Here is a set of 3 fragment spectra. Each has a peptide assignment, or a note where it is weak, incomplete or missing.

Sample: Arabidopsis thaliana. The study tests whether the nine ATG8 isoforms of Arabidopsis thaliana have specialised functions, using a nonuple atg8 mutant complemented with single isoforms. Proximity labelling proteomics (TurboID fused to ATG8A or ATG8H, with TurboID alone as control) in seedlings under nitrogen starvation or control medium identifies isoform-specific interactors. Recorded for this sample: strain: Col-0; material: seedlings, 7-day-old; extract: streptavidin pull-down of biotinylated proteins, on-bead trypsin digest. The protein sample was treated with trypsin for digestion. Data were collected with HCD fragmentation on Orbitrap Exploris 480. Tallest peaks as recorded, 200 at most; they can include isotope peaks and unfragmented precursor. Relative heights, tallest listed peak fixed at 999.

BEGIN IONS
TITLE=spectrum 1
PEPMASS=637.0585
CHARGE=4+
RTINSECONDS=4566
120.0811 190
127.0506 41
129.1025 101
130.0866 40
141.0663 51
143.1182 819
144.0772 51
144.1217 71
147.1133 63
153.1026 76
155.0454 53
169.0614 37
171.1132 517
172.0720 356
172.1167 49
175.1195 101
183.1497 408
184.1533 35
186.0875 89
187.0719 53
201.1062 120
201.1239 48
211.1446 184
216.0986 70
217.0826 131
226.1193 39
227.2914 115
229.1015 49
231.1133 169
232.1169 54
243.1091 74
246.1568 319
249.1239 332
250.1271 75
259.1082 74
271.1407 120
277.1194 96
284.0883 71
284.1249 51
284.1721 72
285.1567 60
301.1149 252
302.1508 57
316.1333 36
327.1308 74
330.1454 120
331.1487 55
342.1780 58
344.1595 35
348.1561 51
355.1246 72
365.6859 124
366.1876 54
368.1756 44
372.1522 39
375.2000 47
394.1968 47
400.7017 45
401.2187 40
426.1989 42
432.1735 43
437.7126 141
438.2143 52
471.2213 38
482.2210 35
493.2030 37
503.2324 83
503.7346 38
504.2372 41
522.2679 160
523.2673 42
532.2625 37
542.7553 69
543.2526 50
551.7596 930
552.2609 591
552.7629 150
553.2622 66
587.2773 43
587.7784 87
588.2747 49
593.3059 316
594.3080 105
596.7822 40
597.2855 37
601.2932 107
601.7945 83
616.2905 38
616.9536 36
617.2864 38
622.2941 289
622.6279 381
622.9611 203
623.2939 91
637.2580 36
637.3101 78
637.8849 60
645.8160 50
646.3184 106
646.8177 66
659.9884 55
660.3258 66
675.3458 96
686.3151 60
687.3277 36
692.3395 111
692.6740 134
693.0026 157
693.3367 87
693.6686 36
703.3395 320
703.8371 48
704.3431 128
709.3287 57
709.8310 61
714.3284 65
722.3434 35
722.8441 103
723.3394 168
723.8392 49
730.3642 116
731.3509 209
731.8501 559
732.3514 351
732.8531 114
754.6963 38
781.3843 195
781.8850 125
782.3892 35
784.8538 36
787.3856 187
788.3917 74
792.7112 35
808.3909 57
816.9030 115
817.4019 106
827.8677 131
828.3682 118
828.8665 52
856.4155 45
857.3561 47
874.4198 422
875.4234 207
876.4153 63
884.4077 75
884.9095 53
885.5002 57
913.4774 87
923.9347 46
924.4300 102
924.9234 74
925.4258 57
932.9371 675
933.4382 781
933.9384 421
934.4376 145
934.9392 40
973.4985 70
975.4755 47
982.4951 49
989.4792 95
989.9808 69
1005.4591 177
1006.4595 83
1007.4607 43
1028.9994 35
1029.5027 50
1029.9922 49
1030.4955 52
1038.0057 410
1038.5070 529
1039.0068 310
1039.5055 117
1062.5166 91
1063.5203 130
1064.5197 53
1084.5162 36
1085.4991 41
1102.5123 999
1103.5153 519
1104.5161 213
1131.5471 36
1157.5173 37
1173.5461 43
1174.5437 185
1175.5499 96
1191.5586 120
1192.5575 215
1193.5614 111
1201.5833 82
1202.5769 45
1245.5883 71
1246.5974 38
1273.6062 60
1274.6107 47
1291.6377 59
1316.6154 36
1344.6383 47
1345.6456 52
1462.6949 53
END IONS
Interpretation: VANGEPLPLSQSEVPMSGHAFEAR plus a sodium ion in place of a proton (+21.982 Da), site not determined (confidence 90%)
Interpreted peaks:
mz,ion
120.0811,imm(F)
143.1182,a2
144.0772,internal-NG-CO
144.1217,a2 iso1
153.1026,b2-H2O
169.0614,internal-GE-H2O
171.1132,b2
172.0720,internal-NG
172.1167,b2 iso1
175.1195,y1
183.1497,internal-PL-CO
184.1533,internal-PL-CO iso1
186.0875,internal-AN
187.0719,internal-GE
201.1062,internal-PM-CO
201.1239,internal-LS
211.1446,internal-PL
216.0986,internal-SQ
229.1015,internal-PM
243.1091,internal-ANG
246.1568,y2
249.1239,internal-FE-CO
250.1271,internal-FE-CO iso1
259.1082,internal-FE-H2O
277.1194,internal-FE
284.1249,internal-GEP
285.1567,b3
301.1149,internal-NGE
316.1333,internal-PMS
330.1454,internal-E(+21.98)VP-H2O
331.1487,internal-E(+21.98)VP-H2O iso1
342.1780,b4
348.1561,internal-E(+21.98)VP
365.6859,y6(2+)
366.1876,y6(2+) iso1
368.1756,y10(3+)
372.1522,internal-ANGE
375.2000,y3
394.1968,y7(2+)
437.7126,y8(2+)
438.2143,y8(2+) iso1
471.2213,b5
503.2324,y9(2+)
503.7346,y9(2+) iso1
504.2372,y9(2+) iso2
522.2679,y4
523.2673,y4 iso1
542.7553,y10-H2O(2+)
543.2526,y10-H2O(2+) iso1
551.7596,y10(2+)
552.2609,y10(2+) iso1
552.7629,y10(2+) iso2
553.2622,y10(2+) iso3
593.3059,y5
594.3080,y5 iso1
601.2932,y11(2+)
601.7945,y11(2+) iso1
622.2941,y17(3+)
622.6279,y17(3+) iso1
622.9611,y17(3+) iso2
623.2939,y17(3+) iso3
659.9884,y18(3+)
660.3258,y18(3+) iso1
692.3395,y19(3+)
692.6740,y19(3+) iso1
693.0026,y19(3+) iso2
693.3367,y19(3+) iso3
730.3642,y6
787.3856,y7
788.3917,y7 iso1
827.8677,y15(2+)
828.3682,y15(2+) iso1
828.8665,y15(2+) iso2
856.4155,y8-H2O
874.4198,y8
875.4234,y8 iso1
884.4077,y16(2+)
884.9095,y16(2+) iso1
923.9347,y17-H2O(2+)
924.4300,y17-NH3(2+)
924.9234,y17-NH3(2+) iso1
925.4258,y17-NH3(2+) iso2
932.9371,y17(2+)
933.4382,y17(2+) iso1
933.9384,y17(2+) iso2
934.4376,y17(2+) iso3
989.4792,y18(2+)
989.9808,y18(2+) iso1
1005.4591,y9
1006.4595,y9 iso1
1007.4607,y9 iso2
1028.9994,y19-H2O(2+)
1029.5027,y19-H2O(2+) iso1
1038.0057,y19(2+)
1038.5070,y19(2+) iso1
1039.0068,y19(2+) iso2
1039.5055,y19(2+) iso3
1102.5123,y10
1103.5153,y10 iso1
1104.5161,y10 iso2
1201.5833,y11
1202.5769,y11 iso1
1344.6383,b13
1345.6456,b13 iso1

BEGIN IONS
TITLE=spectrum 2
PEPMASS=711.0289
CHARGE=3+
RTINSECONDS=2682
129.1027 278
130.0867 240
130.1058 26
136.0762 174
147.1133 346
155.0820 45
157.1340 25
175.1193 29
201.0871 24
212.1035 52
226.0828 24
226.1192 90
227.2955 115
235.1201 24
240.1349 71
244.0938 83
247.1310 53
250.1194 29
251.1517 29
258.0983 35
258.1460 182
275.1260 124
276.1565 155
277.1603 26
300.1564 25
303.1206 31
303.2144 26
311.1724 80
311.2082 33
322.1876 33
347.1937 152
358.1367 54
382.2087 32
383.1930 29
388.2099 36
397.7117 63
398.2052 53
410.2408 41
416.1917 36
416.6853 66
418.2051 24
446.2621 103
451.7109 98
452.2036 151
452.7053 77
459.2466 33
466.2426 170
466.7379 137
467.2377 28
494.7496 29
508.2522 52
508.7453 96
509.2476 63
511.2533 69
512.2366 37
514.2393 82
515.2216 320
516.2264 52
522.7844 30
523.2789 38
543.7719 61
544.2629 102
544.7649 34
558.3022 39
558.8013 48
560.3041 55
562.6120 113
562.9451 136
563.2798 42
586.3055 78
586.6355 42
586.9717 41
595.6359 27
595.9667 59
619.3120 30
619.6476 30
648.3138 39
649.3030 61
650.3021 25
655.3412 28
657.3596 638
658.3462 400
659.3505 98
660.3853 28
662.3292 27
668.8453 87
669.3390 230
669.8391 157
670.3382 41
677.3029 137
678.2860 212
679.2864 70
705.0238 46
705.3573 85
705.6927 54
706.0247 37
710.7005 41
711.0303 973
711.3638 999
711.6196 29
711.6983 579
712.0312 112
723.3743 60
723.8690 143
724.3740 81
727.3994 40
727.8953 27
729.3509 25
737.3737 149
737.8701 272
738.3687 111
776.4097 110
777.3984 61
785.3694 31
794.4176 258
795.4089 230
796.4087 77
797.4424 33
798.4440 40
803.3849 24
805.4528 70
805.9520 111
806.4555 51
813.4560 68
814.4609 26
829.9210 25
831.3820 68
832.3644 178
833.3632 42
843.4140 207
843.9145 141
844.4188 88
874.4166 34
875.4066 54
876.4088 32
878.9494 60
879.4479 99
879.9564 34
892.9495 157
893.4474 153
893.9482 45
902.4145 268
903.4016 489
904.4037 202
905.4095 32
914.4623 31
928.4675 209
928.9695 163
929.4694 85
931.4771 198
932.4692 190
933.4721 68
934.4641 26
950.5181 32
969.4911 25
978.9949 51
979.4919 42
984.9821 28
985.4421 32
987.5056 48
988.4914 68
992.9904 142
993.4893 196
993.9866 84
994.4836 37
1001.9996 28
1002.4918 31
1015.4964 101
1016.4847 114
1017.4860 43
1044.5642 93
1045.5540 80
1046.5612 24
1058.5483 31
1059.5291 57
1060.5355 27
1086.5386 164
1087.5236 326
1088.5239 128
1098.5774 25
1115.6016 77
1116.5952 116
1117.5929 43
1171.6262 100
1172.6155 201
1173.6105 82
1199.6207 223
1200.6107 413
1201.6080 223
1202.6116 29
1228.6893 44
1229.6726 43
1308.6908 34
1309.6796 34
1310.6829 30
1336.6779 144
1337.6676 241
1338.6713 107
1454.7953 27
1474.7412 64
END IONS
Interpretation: RDQN(+0.98)YPGAIAIHHPNVAEK (confidence 65%) or RDQ(+0.98)NYPGAIAIHHPNVAEK (confidence 25%)
Positional isomers that this scan does not fully resolve.
Interpreted peaks for the leading candidate:
mz,ion
129.1027,y1-H2O
130.0867,y1-NH3
130.1058,y1-H2O iso1
136.0762,imm(Y)
147.1133,y1
155.0820,internal-PG
201.0871,internal-AE
212.1035,internal-PN
226.1192,internal-PGA
235.1201,internal-HP
244.0938,internal-DQ
247.1310,internal-HH-CO
251.1517,internal-IH
258.1460,y2-H2O
275.1260,internal-HH
276.1565,y2
277.1603,y2 iso1
300.1564,internal-VAE
311.1724,internal-PNV
322.1876,internal-AIH
347.1937,y3
382.2087,internal-PNVA
388.2099,internal-IHH
397.7117,y7(2+)
410.2408,internal-PGAIA
416.6853,b7(2+)
446.2621,y4
452.2036,b8(2+)
452.7053,b8(2+) iso1
459.2466,internal-AIHH
466.2426,y8(2+)
508.7453,b9(2+)
509.2476,b9(2+) iso1
511.2533,internal-PNVAE
515.2216,b4
516.2264,b4 iso1
522.7844,y9(2+)
544.2629,b10(2+)
544.7649,b10(2+) iso1
558.3022,y10(2+)
558.8013,y10(2+) iso1
560.3041,y5
657.3596,y6
669.3390,b12(2+)
669.8391,b12(2+) iso1
670.3382,b12(2+) iso2
678.2860,b5
679.2864,b5 iso1
705.0238,p-H2O(3+)
705.3573,p-NH3(3+)
705.6927,p-NH3(3+) iso1
706.0247,p-NH3(3+) iso2
711.0303,p(3+)
711.3638,p(3+) iso1
711.6983,p(3+) iso2
712.0312,p(3+) iso3
727.3994,y14(2+)
727.8953,y14(2+) iso1
729.3509,b13-NH3(2+)
737.8701,b13(2+)
738.3687,b13(2+) iso1
776.4097,y7-H2O
777.3984,y7-NH3
794.4176,y7
832.3644,b7
833.3632,b7 iso1
843.4140,b15(2+)
843.9145,b15(2+) iso1
844.4188,b15(2+) iso2
875.4066,a8
876.4088,a8 iso1
892.9495,b16(2+)
893.4474,b16(2+) iso1
893.9482,b16(2+) iso2
903.4016,b8
904.4037,b8 iso1
905.4095,b8 iso2
914.4623,y8-NH3
928.4675,b17(2+)
928.9695,b17(2+) iso1
929.4694,b17(2+) iso2
931.4771,y8
978.9949,y18-H2O(2+)
979.4919,y18-H2O(2+) iso1
988.4914,a9
992.9904,b18(2+)
993.4893,b18(2+) iso1
993.9866,b18(2+) iso2
994.4836,b18(2+) iso3
1016.4847,b9
1017.4860,b9 iso1
1044.5642,y9
1059.5291,a10
1060.5355,a10 iso1
1087.5236,b10
1088.5239,b10 iso1
1098.5774,y10-NH3
1115.6016,y10
1172.6155,a11
1173.6105,a11 iso1
1200.6107,b11
1201.6080,b11 iso1
1202.6116,b11 iso2
1228.6893,y11
1337.6676,b12
1338.6713,b12 iso1

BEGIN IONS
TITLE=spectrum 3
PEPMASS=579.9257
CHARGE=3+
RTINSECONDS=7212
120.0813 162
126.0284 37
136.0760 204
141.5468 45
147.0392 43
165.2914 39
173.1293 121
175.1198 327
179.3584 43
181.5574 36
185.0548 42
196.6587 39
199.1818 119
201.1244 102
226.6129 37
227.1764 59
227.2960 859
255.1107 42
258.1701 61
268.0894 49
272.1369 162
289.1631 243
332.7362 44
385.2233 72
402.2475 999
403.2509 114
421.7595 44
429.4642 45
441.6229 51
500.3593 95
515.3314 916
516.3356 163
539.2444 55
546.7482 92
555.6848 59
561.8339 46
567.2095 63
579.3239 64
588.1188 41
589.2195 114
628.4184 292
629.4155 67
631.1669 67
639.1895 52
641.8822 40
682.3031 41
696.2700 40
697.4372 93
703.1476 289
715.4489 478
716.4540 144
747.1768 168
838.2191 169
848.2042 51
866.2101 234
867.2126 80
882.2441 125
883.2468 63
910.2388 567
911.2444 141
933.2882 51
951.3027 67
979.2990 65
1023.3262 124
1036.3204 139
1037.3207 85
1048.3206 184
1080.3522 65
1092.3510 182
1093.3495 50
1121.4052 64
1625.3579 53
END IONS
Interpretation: MPC(+45.99)TEDYLSLILNR with an aluminium ion in place of three protons (+23.958 Da) (unlocalised) (confidence 90%)
Interpreted peaks:
mz,ion
136.0760,imm(Y)
173.1293,internal-LS-CO
175.1198,y1
199.1818,internal-LI-CO
201.1244,internal-LS
227.1764,internal-LI
258.1701,y4(2+)
272.1369,y2-NH3
289.1631,y2
385.2233,y3-NH3
402.2475,y3
403.2509,y3 iso1
515.3314,y4
516.3356,y4 iso1
628.4184,y5
697.4372,y6-H2O
715.4489,y6
716.4540,y6 iso1
747.1768,b6
882.2441,a7
883.2468,a7 iso1
910.2388,b7
911.2444,b7 iso1
1023.3262,b8
1092.3510,b9-H2O
1093.3495,b9-H2O iso1